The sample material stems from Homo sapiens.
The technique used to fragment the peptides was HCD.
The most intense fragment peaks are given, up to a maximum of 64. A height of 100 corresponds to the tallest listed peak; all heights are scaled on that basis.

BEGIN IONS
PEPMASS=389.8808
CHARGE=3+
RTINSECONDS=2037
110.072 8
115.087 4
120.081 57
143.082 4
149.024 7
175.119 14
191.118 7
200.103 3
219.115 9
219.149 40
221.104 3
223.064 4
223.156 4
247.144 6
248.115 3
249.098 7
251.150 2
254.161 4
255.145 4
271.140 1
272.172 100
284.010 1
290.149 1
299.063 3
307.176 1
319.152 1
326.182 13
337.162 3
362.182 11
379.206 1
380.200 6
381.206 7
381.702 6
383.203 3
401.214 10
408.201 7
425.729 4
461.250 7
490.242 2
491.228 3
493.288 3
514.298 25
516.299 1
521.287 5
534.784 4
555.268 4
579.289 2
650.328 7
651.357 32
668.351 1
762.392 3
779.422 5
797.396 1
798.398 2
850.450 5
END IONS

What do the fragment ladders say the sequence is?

The precursor ion (m/z 389.8808, charge 3+) has a neutral mass of 1166.621 Da.

The y-ion series, read from the C-terminus, with a start of 19.018 (water plus a proton):
y1 175.119: +156.101 = R
y2 272.172: +97.053 = P
y3 401.214: +129.042 = E
y4 514.298: +113.084 = L/I
y5 651.357: +137.059 = H
y6 779.422: +128.065 = Q
y7 850.450: +71.028 = A
Subtract the last y ion from the whole peptide (MH+): 317.18 = an unread stretch

Together the steps give [gap 317.18]AQHLEPR, with each open stretch written as its mass. Leu and Ile weigh the same, so both are written L.

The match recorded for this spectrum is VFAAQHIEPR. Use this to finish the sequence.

317.18: VFA, 317.174 by calculation
Total: 1166.620 Da calculated, 1166.621 Da from the precursor.

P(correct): 99%
Matched peaks: y1 (175.119) | y2 (272.172) | y3 (401.214) | y4 (514.298) | y5 (651.357) | y5(2+) (326.182) | y6 (779.422) | y7 (850.450) | y7(2+) (425.729) | y8(2+) (461.250) | y9(2+) (534.784) | b2 (247.144) | y2-18 (254.161) | y2-17 (255.145) | y3-18 (383.203) | y6-17 (762.392) | y6-18(2+) (381.206) | y6-17(2+) (381.702) | a2 (219.149) | internal-AA-28 (115.087) | internal-AA (143.082) | internal-FA-28 (191.118) | internal-AQ (200.103) | internal-FA (219.115) | internal-HI-28 (223.156) | internal-HI (251.150) | internal-AAQ (271.140) | internal-FAA (290.149) | internal-AQH (337.162) | internal-QHI (379.206) | internal-AAQH (408.201) | imm(H) (110.072) | imm(F) (120.081)